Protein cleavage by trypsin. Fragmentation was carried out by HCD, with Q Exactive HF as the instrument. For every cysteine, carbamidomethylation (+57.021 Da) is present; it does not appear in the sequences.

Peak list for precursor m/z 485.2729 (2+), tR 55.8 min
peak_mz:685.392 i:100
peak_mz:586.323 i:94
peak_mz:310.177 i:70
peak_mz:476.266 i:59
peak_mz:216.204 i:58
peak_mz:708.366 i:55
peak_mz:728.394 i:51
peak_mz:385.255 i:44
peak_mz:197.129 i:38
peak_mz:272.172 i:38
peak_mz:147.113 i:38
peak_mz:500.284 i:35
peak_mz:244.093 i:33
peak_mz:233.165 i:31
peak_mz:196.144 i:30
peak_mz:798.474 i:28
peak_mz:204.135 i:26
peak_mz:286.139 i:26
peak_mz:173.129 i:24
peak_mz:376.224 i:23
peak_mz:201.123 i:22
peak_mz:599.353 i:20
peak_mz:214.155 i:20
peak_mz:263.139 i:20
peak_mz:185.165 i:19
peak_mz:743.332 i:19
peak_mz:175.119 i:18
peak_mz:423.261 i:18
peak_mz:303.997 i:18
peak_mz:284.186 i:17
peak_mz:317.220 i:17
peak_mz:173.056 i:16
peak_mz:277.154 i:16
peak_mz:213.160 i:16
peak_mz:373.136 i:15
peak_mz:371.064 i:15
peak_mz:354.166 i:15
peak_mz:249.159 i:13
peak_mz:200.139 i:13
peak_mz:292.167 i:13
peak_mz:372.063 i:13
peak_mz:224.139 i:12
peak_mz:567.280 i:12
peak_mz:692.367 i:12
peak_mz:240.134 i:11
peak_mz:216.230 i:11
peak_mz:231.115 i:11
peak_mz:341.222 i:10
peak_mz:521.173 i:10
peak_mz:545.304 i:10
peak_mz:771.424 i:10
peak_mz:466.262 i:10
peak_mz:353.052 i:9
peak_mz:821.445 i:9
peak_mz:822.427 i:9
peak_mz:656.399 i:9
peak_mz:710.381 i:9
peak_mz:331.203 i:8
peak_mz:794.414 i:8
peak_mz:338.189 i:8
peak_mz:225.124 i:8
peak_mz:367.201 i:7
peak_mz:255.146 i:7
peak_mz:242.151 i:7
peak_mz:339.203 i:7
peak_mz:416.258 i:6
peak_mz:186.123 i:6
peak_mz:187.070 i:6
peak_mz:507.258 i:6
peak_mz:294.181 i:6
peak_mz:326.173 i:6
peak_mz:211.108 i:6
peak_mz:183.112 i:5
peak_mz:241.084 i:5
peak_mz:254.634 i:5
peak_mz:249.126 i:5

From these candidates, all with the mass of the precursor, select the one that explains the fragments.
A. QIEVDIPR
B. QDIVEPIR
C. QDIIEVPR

(A)
Count of matched b and y ions: 7 for A, 3 for B and 4 for C.

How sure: near certain, 99%
Peak identities: 175.119 [y1+] | 272.172 [y2+] | 385.255 [y3+] | 500.284 [y4+] | 599.353 [y5+] | 728.394 [y6+] | 242.151 [b2+] | 255.146 [y2-NH3+] | 710.381 [y6-H2O+] | 224.139 [b2-H2O+] | 225.124 [b2-NH3+] | 354.166 [b3-NH3+] | 567.280 [b5-H2O+] | 214.155 [a2+] | 476.266 [prec-H2O++] | 326.173 [internal DIP]
Apparently also in the isolation window: GDIVYIYK/2 at m/z 485.77, with 147.113 [y1+] | 173.056 [b2+] | 286.139 [b3+] | 310.177 [y2+] | 423.261 [y3+] | 586.323 [y4+] | 685.392 [y5+] | 798.474 [y6+]